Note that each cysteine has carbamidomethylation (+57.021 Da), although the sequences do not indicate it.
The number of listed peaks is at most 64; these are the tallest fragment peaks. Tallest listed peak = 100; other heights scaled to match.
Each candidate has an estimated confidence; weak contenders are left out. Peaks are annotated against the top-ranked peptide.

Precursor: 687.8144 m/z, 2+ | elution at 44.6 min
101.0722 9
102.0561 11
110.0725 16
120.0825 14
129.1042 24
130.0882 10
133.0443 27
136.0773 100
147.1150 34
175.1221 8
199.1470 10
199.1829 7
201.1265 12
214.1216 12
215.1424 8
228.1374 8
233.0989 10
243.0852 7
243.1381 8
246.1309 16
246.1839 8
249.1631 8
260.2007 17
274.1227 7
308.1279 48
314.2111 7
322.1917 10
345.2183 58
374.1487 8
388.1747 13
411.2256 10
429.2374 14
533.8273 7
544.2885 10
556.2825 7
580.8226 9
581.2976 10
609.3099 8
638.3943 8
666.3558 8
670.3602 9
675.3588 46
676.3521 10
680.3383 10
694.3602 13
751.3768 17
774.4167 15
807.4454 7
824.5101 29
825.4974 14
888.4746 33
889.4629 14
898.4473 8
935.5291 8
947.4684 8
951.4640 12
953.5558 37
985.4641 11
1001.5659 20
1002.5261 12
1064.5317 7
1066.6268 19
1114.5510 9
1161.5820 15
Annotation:
175.1221 y1 +R
322.1917 y2 +F
609.3099 y5 +TAD
680.3383 y6 +A
751.3768 y7 +A
898.4473 y8 +F
985.4641 y9 +S
243.0852 b2-H2O
102.0561 a1
233.0989 a2
120.0825 imm(F)
Putative peptide: EMESFAATADFR
Confidence in the match: fairly confident
Runners-up: none close
Mods: none
Calculated monoisotopic mass: 1373.5922 Da
Precursor error: +16.1 ppm
Matched intensity: 11%
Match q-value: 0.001
From protein: Ras-related protein Ral-A (RALA, P11233)
Residues: 97-108
Taxon: Homo sapiens
Termini: one end was not made by the enzyme

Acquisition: Sample species: Homo sapiens. The sample: strain: HK-2; material: cells. Proteins were proteolysed with trypsin. Instrument: Q Exactive (fragmentation by HCD).